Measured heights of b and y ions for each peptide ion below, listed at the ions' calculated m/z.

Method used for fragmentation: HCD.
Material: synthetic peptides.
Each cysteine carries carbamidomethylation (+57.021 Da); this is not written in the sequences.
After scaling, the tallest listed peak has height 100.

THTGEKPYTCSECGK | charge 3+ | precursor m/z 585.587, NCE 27
m/z = 147.113 | I = 3 | annotation = y1;
m/z = 204.134 | I = 3 | annotation = y2;
m/z = 239.114 | I = 51 | annotation = b2;
m/z = 340.162 | I = 8 | annotation = b3;
m/z = 364.165 | I = 5 | annotation = y3;
m/z = 376.190 | I = 2 | annotation = b7++;
m/z = 457.722 | I = 4 | annotation = b8++;
m/z = 508.246 | I = 1 | annotation = b9++;
m/z = 526.226 | I = 3 | annotation = b5;
m/z = 551.221 | I = 10 | annotation = y9++;
m/z = 580.240 | I = 12 | annotation = y5;
m/z = 615.268 | I = 6 | annotation = y10++;
m/z = 631.777 | I = 1 | annotation = b11++;
m/z = 654.321 | I = 3 | annotation = b6;
m/z = 679.789 | I = 1 | annotation = y11++;
m/z = 696.298 | I = 1 | annotation = b12++;
m/z = 708.300 | I = 22 | annotation = y12++;
m/z = 740.270 | I = 7 | annotation = y6;
m/z = 758.824 | I = 100 | annotation = y13++;
m/z = 776.314 | I = 2 | annotation = b13++;
m/z = 804.825 | I = 1 | annotation = b14++;
m/z = 827.353 | I = 1 | annotation = y14++;
m/z = 841.318 | I = 10 | annotation = y7;
m/z = 1004.381 | I = 4 | annotation = y8;
m/z = 1101.434 | I = 18 | annotation = y9

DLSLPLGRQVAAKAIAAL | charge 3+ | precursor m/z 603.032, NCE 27
m/z = 132.102 | I = 5 | annotation = y1;
m/z = 203.139 | I = 2 | annotation = y2;
m/z = 229.118 | I = 17 | annotation = b2;
m/z = 274.176 | I = 1 | annotation = y3;
m/z = 316.150 | I = 18 | annotation = b3;
m/z = 387.260 | I = 1 | annotation = y4;
m/z = 414.271 | I = 1 | annotation = y9++;
m/z = 426.751 | I = 1 | annotation = b8++;
m/z = 429.234 | I = 2 | annotation = b4;
m/z = 458.297 | I = 1 | annotation = y5;
m/z = 490.780 | I = 1 | annotation = b9++;
m/z = 540.314 | I = 1 | annotation = b10++;
m/z = 556.351 | I = 1 | annotation = y11++;
m/z = 584.862 | I = 4 | annotation = y12++;
m/z = 586.392 | I = 1 | annotation = y6;
m/z = 641.404 | I = 2 | annotation = y13++;
m/z = 657.429 | I = 2 | annotation = y7;
m/z = 689.930 | I = 100 | annotation = y14++;
m/z = 710.917 | I = 1 | annotation = b14++;
m/z = 728.466 | I = 3 | annotation = y8;
m/z = 746.472 | I = 11 | annotation = y15++;
m/z = 789.988 | I = 43 | annotation = y16++;
m/z = 802.978 | I = 1 | annotation = b16++;
m/z = 838.496 | I = 1 | annotation = b17++;
m/z = 980.552 | I = 1 | annotation = b9;
m/z = 1079.621 | I = 1 | annotation = b10;
m/z = 1221.695 | I = 1 | annotation = b12

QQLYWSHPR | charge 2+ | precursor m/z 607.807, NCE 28
m/z = 175.119 | I = 97 | annotation = y1;
m/z = 257.124 | I = 23 | annotation = b2;
m/z = 272.172 | I = 63 | annotation = y2;
m/z = 409.231 | I = 23 | annotation = y3;
m/z = 496.263 | I = 67 | annotation = y4;
m/z = 682.342 | I = 100 | annotation = y5;
m/z = 845.405 | I = 77 | annotation = y6;
m/z = 958.489 | I = 91 | annotation = y7

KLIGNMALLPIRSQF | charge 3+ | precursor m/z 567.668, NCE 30
m/z = 166.086 | I = 7 | annotation = y1;
m/z = 242.186 | I = 1 | annotation = b2;
m/z = 329.191 | I = 2 | annotation = b6++;
m/z = 355.270 | I = 1 | annotation = b3;
m/z = 364.710 | I = 7 | annotation = b7++;
m/z = 374.211 | I = 33 | annotation = y6++;
m/z = 421.252 | I = 1 | annotation = b8++;
m/z = 430.753 | I = 3 | annotation = y7++;
m/z = 526.335 | I = 3 | annotation = b5;
m/z = 537.278 | I = 2 | annotation = y4;
m/z = 650.362 | I = 4 | annotation = y5;
m/z = 657.375 | I = 9 | annotation = b6;
m/z = 728.412 | I = 23 | annotation = b7;
m/z = 730.408 | I = 5 | annotation = y13++;
m/z = 747.415 | I = 100 | annotation = y6;
m/z = 768.458 | I = 1 | annotation = b14++;
m/z = 841.496 | I = 45 | annotation = b8;
m/z = 860.499 | I = 9 | annotation = y7;
m/z = 954.581 | I = 6 | annotation = b9;
m/z = 973.583 | I = 5 | annotation = y8

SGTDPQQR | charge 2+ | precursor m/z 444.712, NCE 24
m/z = 145.061 | I = 13 | annotation = b2;
m/z = 175.119 | I = 14 | annotation = y1;
m/z = 246.108 | I = 13 | annotation = b3;
m/z = 264.648 | I = 22 | annotation = y4++;
m/z = 303.178 | I = 3 | annotation = y2;
m/z = 322.162 | I = 3 | annotation = y5++;
m/z = 361.135 | I = 12 | annotation = b4;
m/z = 372.685 | I = 8 | annotation = y6++;
m/z = 431.236 | I = 3 | annotation = y3;
m/z = 528.289 | I = 100 | annotation = y4;
m/z = 643.316 | I = 28 | annotation = y5;
m/z = 744.363 | I = 5 | annotation = y6

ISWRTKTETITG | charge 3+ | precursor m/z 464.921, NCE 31
m/z = 177.087 | I = 100 | annotation = y2;
m/z = 201.123 | I = 19 | annotation = b2;
m/z = 272.156 | I = 3 | annotation = b4++;
m/z = 386.727 | I = 1 | annotation = b6++;
m/z = 437.251 | I = 8 | annotation = b7++;
m/z = 501.772 | I = 11 | annotation = b8++;
m/z = 552.296 | I = 32 | annotation = b9++;
m/z = 608.838 | I = 9 | annotation = b10++;
m/z = 640.336 | I = 7 | annotation = y11++;
m/z = 644.352 | I = 6 | annotation = b5;
m/z = 659.362 | I = 6 | annotation = b11++;
m/z = 772.446 | I = 15 | annotation = b6;
m/z = 873.494 | I = 9 | annotation = b7;
m/z = 1002.537 | I = 16 | annotation = b8;
m/z = 1103.584 | I = 25 | annotation = b9

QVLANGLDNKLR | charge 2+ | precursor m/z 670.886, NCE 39
m/z = 175.119 | I = 100 | annotation = y1;
m/z = 228.134 | I = 46 | annotation = b2;
m/z = 288.203 | I = 13 | annotation = y2;
m/z = 341.218 | I = 16 | annotation = b3;
m/z = 408.240 | I = 6 | annotation = y7++;
m/z = 416.298 | I = 8 | annotation = y3;
m/z = 500.780 | I = 3 | annotation = y9++;
m/z = 530.341 | I = 67 | annotation = y4;
m/z = 645.368 | I = 23 | annotation = y5;
m/z = 758.452 | I = 9 | annotation = y6;
m/z = 815.473 | I = 36 | annotation = y7;
m/z = 929.516 | I = 46 | annotation = y8;
m/z = 1000.553 | I = 59 | annotation = y9;
m/z = 1113.637 | I = 60 | annotation = y10

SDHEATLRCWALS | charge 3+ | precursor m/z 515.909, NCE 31
m/z = 106.050 | I = 55 | annotation = y1;
m/z = 110.071 | I = 11 | annotation = imm. H;
m/z = 203.066 | I = 4 | annotation = b2;
m/z = 219.134 | I = 20 | annotation = y2;
m/z = 340.125 | I = 15 | annotation = b3;
m/z = 455.723 | I = 4 | annotation = b8++;
m/z = 469.168 | I = 16 | annotation = b4;
m/z = 535.738 | I = 33 | annotation = b9++;
m/z = 540.205 | I = 7 | annotation = b5;
m/z = 628.777 | I = 46 | annotation = b10++;
m/z = 641.253 | I = 4 | annotation = b6;
m/z = 664.296 | I = 100 | annotation = b11++;
m/z = 720.838 | I = 9 | annotation = b12++;
m/z = 1070.468 | I = 5 | annotation = b9;
m/z = 1327.585 | I = 5 | annotation = b11